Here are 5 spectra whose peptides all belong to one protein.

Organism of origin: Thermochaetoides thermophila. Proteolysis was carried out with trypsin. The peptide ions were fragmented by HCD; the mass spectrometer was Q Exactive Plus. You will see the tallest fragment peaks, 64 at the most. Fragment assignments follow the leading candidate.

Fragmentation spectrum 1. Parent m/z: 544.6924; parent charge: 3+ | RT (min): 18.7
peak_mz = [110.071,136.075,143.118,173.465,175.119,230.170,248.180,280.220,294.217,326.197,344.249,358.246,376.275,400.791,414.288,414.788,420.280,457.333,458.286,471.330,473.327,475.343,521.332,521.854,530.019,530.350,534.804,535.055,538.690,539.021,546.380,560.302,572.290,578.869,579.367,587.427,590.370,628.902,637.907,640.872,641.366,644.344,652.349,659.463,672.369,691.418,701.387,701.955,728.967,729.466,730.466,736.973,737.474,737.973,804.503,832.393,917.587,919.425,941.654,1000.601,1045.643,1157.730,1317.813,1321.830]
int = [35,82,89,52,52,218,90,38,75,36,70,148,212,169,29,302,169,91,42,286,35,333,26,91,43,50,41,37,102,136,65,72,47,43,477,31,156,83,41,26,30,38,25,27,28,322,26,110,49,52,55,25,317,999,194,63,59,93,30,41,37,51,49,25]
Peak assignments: 230.170 tag ion, 294.217 b(1)++, 358.246 b(2)++, 376.275 y(1), 414.788 b(3)++, 457.333 y(2)-H2O, 471.330 b(4)++, 475.343 y(2), 521.854 b(5)++, 538.690 precursor-H2O+++, 539.021 precursor-NH3+++, 579.367 b(6)++, 587.427 b(1), 590.370 y(3), 628.902 b(7)++, 691.418 y(4), 804.503 y(5), 917.587 y(6), 941.654 b(4), 1045.643 y(7), 1157.730 b(6)
Peptide: [TMT6plex]-K[TMT6plex]QLLTDVK[TMT6plex]
P(correct): 99%

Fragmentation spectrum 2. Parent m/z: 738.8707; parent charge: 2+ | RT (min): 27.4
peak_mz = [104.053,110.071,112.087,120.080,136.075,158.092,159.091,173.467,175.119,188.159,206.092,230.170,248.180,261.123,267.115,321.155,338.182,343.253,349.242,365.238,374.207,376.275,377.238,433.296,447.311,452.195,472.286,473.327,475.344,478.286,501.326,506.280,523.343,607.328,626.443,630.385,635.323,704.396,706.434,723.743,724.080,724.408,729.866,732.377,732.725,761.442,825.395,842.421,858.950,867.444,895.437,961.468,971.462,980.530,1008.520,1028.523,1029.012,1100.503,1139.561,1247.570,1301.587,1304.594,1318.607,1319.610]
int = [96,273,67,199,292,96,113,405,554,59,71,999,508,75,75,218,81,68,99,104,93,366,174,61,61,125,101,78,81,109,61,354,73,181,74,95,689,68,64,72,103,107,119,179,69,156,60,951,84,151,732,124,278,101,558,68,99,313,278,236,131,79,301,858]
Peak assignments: 104.053 imm. M, 112.087 imm. R-NH3, 120.080 imm. F, 136.075 imm. Y, 158.092 y(1)-NH3, 175.119 y(1), 230.170 tag ion, 261.123 int(PY), 321.155 y(2)-NH3, 338.182 y(2), 349.242 a(1), 374.207 int(PYL), 377.238 b(1), 452.195 y(3)-NH3, 478.286 a(2), 506.280 b(2), 607.328 a(3), 635.323 b(3), 729.866 precursor-H2O++, 732.377 b(4), 825.395 y(6)-NH3, 842.421 y(6), 867.444 a(5), 895.437 b(5), 971.462 y(7), 980.530 a(6), 1008.520 b(6), 1100.503 y(8), 1139.561 b(7)
Peptide: [TMT6plex]-FEEPYLMYR
P(correct): 99%

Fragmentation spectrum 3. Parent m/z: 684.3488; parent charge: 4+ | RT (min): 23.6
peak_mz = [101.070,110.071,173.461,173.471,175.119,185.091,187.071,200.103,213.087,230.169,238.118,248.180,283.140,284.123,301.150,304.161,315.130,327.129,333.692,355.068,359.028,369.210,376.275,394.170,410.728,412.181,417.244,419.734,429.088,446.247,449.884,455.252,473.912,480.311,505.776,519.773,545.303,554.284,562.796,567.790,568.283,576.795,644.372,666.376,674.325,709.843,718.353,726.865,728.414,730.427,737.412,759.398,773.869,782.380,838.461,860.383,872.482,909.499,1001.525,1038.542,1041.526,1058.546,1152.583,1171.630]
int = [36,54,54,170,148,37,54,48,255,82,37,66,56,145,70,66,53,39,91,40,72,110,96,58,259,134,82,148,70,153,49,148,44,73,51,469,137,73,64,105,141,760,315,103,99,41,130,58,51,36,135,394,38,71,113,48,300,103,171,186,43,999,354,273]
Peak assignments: 101.070 imm. Q, 110.071 imm. H, 175.119 y(1), 185.091 int(PD-CO), 187.071 int(GE), 200.103 int(AQ), 213.087 int(PD), 230.169 tag ion, 284.123 int(PDA), 304.161 y(2), 315.130 int(AEN), 327.129 int(NPD), 333.692 b(4)++, 369.210 b(5)++, 410.728 b(6)-H2O++, 412.181 int(AENP), 417.244 y(3), 419.734 b(6)++, 446.247 b(7)-H2O++, 455.252 b(7)++, 480.311 b(2), 519.773 b(8)++, 545.303 y(4), 567.790 b(9)-H2O++, 568.283 b(9)-NH3++, 576.795 b(9)++, 644.372 y(5), 666.376 b(4), 674.325 b(11)-NH3++, 709.843 b(12)-NH3++, 718.353 b(12)++, 737.412 b(5), 759.398 y(6), 773.869 b(13)-NH3++, 782.380 b(13)++, 838.461 b(6), 872.482 y(7), 909.499 b(7), 1001.525 y(8), 1038.542 b(8), 1041.526 y(9)-NH3, 1058.546 y(9), 1152.583 b(9), 1171.630 y(10)
Peptide: [TMT6plex]-LHGEATAENPDAQLGELDVQLER
P(correct): 99%

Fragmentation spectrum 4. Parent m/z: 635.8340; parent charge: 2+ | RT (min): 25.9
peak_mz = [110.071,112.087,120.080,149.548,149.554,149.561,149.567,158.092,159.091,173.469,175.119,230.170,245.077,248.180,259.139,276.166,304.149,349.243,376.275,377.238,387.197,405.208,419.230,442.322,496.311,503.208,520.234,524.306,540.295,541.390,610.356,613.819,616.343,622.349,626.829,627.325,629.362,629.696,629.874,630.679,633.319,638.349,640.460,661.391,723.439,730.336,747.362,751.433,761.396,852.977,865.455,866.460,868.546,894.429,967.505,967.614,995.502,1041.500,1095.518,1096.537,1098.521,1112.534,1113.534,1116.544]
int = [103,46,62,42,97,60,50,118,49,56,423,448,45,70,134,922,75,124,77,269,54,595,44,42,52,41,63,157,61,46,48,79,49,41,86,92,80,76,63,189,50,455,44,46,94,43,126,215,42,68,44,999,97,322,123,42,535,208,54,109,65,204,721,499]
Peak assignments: 112.087 imm. R-NH3, 120.080 imm. F, 158.092 y(1)-NH3, 175.119 y(1), 230.170 tag ion, 245.077 int(DE), 259.139 y(2)-NH3, 276.166 y(2), 349.243 a(1), 377.238 b(1), 387.197 y(3)-H2O, 405.208 y(3), 496.311 a(2), 503.208 y(4)-NH3, 520.234 y(4), 524.306 b(2), 610.356 a(3), 626.829 precursor-H2O++, 627.325 precursor-NH3++, 633.319 y(5), 638.349 b(3), 723.439 a(4), 730.336 y(6)-NH3, 747.362 y(6), 751.433 b(4), 866.460 b(5), 894.429 y(7), 967.505 a(6), 995.502 b(6)
Peptide: [TMT6plex]-FFNIDETR
P(correct): 99%

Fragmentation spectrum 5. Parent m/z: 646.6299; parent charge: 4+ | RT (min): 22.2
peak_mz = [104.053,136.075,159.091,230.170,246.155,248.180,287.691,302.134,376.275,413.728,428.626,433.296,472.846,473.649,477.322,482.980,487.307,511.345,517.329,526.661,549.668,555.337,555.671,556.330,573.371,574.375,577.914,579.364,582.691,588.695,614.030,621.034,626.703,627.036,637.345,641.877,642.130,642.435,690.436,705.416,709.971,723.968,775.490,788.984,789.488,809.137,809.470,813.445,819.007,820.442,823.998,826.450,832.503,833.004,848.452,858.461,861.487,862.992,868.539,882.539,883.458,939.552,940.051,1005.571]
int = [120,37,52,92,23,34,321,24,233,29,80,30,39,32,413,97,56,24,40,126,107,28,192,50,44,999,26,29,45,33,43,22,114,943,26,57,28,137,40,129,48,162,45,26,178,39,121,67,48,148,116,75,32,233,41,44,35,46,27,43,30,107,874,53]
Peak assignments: 104.053 imm. M, 136.075 imm. Y, 230.170 tag ion, 287.691 y(3)++, 302.134 int(SVD), 376.275 y(1), 428.626 b(5)+++, 472.846 b(2)++, 477.322 y(2), 482.980 b(6)+++, 526.661 b(7)+++, 555.671 b(8)+++, 574.375 y(3), 577.914 b(4)++, 588.695 b(9)+++, 627.036 b(10)+++, 642.130 precursor-H2O++++, 642.435 b(5)++, 705.416 y(4), 723.968 b(6)++, 789.488 b(7)++, 820.442 y(5), 823.998 b(8)-H2O++, 833.004 b(8)++, 882.539 b(9)++, 940.051 b(10)++, 1005.571 b(11)++
Peptide: [TMT6plex]-K[TMT6plex]K[TMT6plex]PLEYMSVDMPTK[TMT6plex]
P(correct): 99%

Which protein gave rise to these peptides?
tRNA ligase (CTHT_0034810, G0S6G2, Chaetomium thermophilum).

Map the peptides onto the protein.
FFNIDETR (121-128), FEEPYLMYR (326-334), KQLLTDVK (487-494), KKPLEYMSVDMPTK (654-667), LHGEATAENPDAQLGELDVQLER (724-746).

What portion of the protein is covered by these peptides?
That is 62 of 846 residues, so 7%.